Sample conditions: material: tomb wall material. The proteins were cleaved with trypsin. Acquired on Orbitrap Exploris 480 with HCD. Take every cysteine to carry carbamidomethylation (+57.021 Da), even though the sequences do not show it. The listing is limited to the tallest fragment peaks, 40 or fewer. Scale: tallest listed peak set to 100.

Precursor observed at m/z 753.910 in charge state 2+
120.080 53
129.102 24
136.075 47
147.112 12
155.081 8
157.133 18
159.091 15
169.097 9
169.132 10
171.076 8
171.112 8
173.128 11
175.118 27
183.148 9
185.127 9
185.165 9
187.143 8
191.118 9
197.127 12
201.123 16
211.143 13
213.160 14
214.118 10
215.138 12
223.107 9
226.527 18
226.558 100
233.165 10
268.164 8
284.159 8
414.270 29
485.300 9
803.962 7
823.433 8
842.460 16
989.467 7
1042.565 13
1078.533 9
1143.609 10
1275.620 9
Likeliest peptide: YSLTSIEDLAPVAK
Probability correct: 0.90
Explained intensity: 30%
Observed mass: 1505.805 Da
Stretches of unproven order: Y1-L3, S5-I6, E7-L9, P11-A13
Ions assigned: 129.102: y1-H2O | 136.075: imm Y | 147.112: y1 | 201.123: y2-NH3 | 223.107: a2 | 268.164: internal-APV | 414.270: y4 | 485.300: y5 | 842.460: y8 | 1042.565: y10 | 1143.609: y11